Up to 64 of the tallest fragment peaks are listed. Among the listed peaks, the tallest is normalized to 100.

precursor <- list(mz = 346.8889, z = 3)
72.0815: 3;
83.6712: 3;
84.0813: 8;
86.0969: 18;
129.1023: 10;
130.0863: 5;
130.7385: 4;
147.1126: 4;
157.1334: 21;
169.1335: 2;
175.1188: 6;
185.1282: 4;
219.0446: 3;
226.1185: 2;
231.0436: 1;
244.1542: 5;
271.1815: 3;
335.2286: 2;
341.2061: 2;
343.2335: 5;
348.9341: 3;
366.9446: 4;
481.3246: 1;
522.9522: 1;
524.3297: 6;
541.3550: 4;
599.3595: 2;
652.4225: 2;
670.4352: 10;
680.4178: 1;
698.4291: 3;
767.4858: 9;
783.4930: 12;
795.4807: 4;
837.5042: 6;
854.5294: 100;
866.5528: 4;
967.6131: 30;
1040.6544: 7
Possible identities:
* ALGQKLPRR (50%)
* ALANKPLRR (40%)
Another sequence also explains some of the peaks.
Precursor neutral mass: 1037.645 Da
Peak annotations (top candidate):
* 175.1188 = y1
* 541.3550 = y4
* 271.1815 = y4++
* 335.2286 = y5++
* 854.5294 = y7
* 967.6131 = y8
* 185.1282 = b2
* 524.3297 = y4-NH3
* 652.4225 = y5-NH3
* 837.5042 = y7-NH3
* 157.1334 = a2
* 84.0813 = immonium K-NH3
* 86.0969 = immonium L/I
Probable second peptide in the scan: RVKTNVPVK/3 at m/z 347.56, with y1 147.1126, y3 343.2335, b5 599.3595, b6 698.4291, b7 795.4807

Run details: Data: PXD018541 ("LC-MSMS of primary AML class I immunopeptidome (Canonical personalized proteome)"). Sample species: Homo sapiens. The study sought tumor-specific antigens for an anti-leukemia vaccine by deep profiling of MHC class I-presented peptides from primary acute myeloid leukemia samples of 19 patients. Immunopeptidomes were searched against personalized canonical proteomes derived from each patient's RNA sequencing. One patient sample was expanded as a xenograft tumor in immunodeficient mice. Sample conditions: material: leukemic blasts; clinical group: acute myeloid leukemia; extract: MHC class I peptides. No protease digestion was performed before the peptides were measured. Spectra were acquired on Q Exactive HF.